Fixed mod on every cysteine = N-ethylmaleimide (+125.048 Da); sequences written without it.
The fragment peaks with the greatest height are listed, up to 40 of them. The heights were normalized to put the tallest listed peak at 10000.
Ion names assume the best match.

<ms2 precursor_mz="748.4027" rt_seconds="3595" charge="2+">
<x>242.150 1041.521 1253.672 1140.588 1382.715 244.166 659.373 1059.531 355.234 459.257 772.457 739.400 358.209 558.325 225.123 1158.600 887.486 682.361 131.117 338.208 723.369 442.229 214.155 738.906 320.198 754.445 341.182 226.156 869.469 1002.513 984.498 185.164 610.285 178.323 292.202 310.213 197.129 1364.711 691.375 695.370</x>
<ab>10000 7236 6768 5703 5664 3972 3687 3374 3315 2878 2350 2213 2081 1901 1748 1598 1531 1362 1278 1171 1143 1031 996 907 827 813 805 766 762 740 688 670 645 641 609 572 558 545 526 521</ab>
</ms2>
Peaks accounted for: no assignments
Rank 1: not identified

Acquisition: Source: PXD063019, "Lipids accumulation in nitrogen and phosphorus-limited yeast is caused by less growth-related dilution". The study covers Yarrowia lipolytica and Rhodotorula toruloides. The sample: strain: IFO0880; material: cells; method: label-free data-dependent acquisition, Orbitrap Fusion Lumos. Protease for the digest: trypsin. Fragmentation was done with HCD.